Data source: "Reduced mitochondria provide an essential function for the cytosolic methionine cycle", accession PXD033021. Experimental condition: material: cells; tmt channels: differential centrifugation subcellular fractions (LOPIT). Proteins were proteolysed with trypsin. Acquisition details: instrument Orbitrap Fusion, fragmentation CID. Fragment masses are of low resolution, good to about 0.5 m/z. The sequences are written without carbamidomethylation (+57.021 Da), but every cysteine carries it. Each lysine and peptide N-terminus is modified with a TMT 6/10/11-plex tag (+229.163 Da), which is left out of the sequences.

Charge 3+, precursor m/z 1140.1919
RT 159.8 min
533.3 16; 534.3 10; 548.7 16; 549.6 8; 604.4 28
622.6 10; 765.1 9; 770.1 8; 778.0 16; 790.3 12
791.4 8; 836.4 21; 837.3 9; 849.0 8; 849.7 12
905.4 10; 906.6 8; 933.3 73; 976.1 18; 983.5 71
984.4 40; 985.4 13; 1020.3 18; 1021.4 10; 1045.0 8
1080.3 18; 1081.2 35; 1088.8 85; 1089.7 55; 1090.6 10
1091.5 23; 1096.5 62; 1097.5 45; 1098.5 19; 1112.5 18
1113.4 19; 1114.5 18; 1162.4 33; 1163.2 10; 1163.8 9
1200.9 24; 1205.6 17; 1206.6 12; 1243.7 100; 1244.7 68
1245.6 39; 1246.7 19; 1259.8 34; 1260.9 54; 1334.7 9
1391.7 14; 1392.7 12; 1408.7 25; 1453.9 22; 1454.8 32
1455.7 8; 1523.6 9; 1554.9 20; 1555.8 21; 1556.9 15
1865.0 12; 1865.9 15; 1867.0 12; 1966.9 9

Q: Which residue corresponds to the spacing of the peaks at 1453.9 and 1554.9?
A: gap=101.0; residue=threonine (T); residue mass=101.0

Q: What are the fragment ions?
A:
533.3  y4+
604.4  y5+ +A
790.3  y6+ +W
1091.5  y9+ +ADD
1205.6  y10+ +N
1334.7  y11+ +E
1391.7  y12+ +G
770.1  y13++ +M(ox)
849.0  y15++ +SA
1865.0  y17+ +PA
933.3  y17++
1088.8  y20++ +PIT
1162.4  y21++ +F
836.4  b6+
1096.5  b8+ +FI
1243.7  b9+ +F
1453.9  b11+ +PI
1554.9  b12+ +T
778.0  b12++
905.4  y7+ or b15++
983.5  b7+ or y18++
837.3  b6+ iso1
1097.5  b8+ iso1
1206.6  y10+ iso1
1244.7  b9+ iso1
1392.7  y12+ iso1
1555.8  b12+ iso1
1865.9  y17+ iso1

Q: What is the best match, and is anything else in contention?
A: AMSDMAFIFPITPASAM(ox)GENADDWATEQR
How sure: confident, 99%
Alternatives: none close

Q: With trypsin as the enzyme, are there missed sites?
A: Zero.

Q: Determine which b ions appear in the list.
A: b6, b8, b9, b11 and b12.

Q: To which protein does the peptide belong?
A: Pyruvate:ferredoxin oxidoreductase (PAPYR_12211, A0ABQ8U3W5), residues 731 to 759.

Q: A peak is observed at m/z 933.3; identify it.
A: For m/z 933.3, the assignment is y17++: the last 17 residues (PASAMGENADDWATEQR), charge 2+.